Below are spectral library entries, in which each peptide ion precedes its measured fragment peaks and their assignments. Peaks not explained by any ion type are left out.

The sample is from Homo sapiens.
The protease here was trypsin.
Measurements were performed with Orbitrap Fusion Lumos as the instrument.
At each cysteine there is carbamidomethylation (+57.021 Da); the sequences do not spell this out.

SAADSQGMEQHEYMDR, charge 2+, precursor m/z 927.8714
159.08 29 b2
175.12 39 y1
230.11 15 b3
258.11 9 int. EQ
273.12 13 y2-NH3
274.10 12 int. ADS
290.14 17 y2
345.14 33 b4
421.19 17 y3
432.17 11 b5
584.25 46 y4
617.25 11 b7
648.26 14 y10(2+)
703.77 12 y11-NH3(2+)
713.29 42 y5
755.80 12 y12(2+)
848.84 14 y14(2+)
850.35 60 y6
919.36 21 p-NH3(2+)
978.41 37 y7
1107.44 36 y8
1238.48 26 y9
1271.48 13 b12
1278.50 15 y10-NH3
1295.51 100 y10
1406.52 14 y11-NH3
1423.56 25 y11
1510.59 22 y12
Reliability: firm, 99%

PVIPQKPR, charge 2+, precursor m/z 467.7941
169.13 35 a2
175.12 14 y1
197.13 62 b2
255.15 4 y2-NH3
310.21 6 b3
313.19 8 y5(2+)
369.73 7 y6(2+)
625.38 100 y5
738.46 26 y6
837.52 8 y7
Reliability: good, 90%

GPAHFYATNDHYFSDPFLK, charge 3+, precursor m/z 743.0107
260.20 39 y2
335.18 16 a4
358.21 17 int. PFL
363.18 23 b4
504.32 100 y4
510.24 35 b5
606.27 14 b11(2+)
645.32 11 a6
667.98 11 y16(3+)
673.31 16 b6
706.37 12 y6
845.38 15 b8
862.36 46 b15(2+)
1016.51 22 y8
1074.47 29 b10
1268.58 11 y10
Reliability: firm, 99%

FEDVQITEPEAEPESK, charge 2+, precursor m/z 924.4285
215.10 12 int. DV
215.14 12 int. IT
227.10 10 int. EP
228.13 10 int. VQ
234.14 29 y2
245.07 10 int. ED
249.12 15 a2
277.12 22 b2
298.14 16 int. PEA
343.16 12 int. DVQ
392.15 60 b3
456.25 9 int. DVQI
460.24 100 y4
886.42 79 y8
1116.50 59 y10
1229.58 22 y11
1357.64 15 y12
Reliability: firm, 99%